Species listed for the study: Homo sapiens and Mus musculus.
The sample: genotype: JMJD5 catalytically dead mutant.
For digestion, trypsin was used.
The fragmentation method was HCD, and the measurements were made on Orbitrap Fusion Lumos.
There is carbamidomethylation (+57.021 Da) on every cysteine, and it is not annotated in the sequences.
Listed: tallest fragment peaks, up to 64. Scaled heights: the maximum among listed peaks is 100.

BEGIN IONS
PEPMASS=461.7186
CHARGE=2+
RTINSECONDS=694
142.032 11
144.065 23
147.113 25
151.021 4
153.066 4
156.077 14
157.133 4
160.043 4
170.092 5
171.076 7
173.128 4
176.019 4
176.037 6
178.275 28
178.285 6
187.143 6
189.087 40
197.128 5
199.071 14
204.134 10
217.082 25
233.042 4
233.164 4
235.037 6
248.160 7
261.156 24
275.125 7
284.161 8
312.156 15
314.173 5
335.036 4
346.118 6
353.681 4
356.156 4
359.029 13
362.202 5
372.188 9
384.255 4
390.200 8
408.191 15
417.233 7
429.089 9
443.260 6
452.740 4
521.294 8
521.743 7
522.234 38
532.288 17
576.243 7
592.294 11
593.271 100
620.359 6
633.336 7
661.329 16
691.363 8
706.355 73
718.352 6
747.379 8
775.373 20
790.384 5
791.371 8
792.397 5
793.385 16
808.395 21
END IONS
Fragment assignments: 147.113 -> y1 +K | 248.160 -> y2 +T | 408.191 -> y3 +C | 522.234 -> y4 +N | 593.271 -> y5 +A | 706.355 -> y6 +L | 353.681 -> y6^2 | 217.082 -> b2 +DT | 576.243 -> y5-NH3 | 199.071 -> b2-H2O | 312.156 -> b3-H2O | 189.087 -> a2 | 346.118 -> internal ANC
Suggested sequence: DTLANCTK (secure, 99%)
Modified residues: only the fixed ones
Calculated monoisotopic mass: 921.4226 Da
Mass error: +0.1 ppm
Share of listed intensity explained: 45%
Neutral mass: 921.423 Da
Probable second peptide in the scan: IFRDEGGK/2 at m/z 461.24, with 204.134 -> y2 | 261.156 -> y3 | 390.200 -> y4 | 532.288 -> b4 | 661.329 -> b5 | 718.352 -> b6 | 775.373 -> b7 | 808.395 -> y7